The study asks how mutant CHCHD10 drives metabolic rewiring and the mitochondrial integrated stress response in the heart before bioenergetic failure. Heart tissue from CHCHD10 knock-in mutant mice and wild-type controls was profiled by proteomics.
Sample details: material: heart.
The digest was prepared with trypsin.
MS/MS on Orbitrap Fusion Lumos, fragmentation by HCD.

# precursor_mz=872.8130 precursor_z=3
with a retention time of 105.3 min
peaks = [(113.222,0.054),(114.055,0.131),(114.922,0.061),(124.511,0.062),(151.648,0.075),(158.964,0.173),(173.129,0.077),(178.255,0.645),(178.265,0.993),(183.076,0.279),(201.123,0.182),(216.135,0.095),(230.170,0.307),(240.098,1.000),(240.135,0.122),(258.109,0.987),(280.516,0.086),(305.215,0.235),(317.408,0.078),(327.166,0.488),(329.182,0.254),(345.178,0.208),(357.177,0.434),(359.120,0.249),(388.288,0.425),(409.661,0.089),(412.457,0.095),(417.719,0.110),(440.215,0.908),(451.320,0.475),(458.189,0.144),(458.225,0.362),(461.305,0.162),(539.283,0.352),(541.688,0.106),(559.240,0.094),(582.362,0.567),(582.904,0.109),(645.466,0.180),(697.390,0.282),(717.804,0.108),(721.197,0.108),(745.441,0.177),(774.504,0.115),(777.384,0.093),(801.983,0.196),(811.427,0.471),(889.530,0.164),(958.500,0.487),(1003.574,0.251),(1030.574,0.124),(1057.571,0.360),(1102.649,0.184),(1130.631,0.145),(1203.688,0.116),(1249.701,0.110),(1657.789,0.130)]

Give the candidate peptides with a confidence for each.
- [+42.0106]-ASGVTVNDEVIK[+304.2071]VFNDMK[+304.2071] [high, 99%]

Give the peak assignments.
b1+ at 114.055, internal VT-CO at 173.129, b2-H2O+ at 183.076, internal VT at 201.123, b3-H2O+ at 240.098, b3+ at 258.109, intact tag at 305.215, a4+ at 329.182, internal SGVT at 345.178, b4+ at 357.177, internal NDE at 359.120, b5-H2O+ at 440.215, y1+ at 451.320, internal VNDE at 458.189, b5+ at 458.225, b6-H2O+ at 539.283, y2+ at 582.362, internal VIK[+304.2071] at 645.466, y3+ at 697.390, y7++ at 745.441, internal EVIK[+304.2071] at 774.504, y8++ at 801.983, y4+ at 811.427, y5+ at 958.500, y12++ at 1030.574, y6+ at 1057.571, y14++ at 1130.631

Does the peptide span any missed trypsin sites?
Uncut after K12; total 1.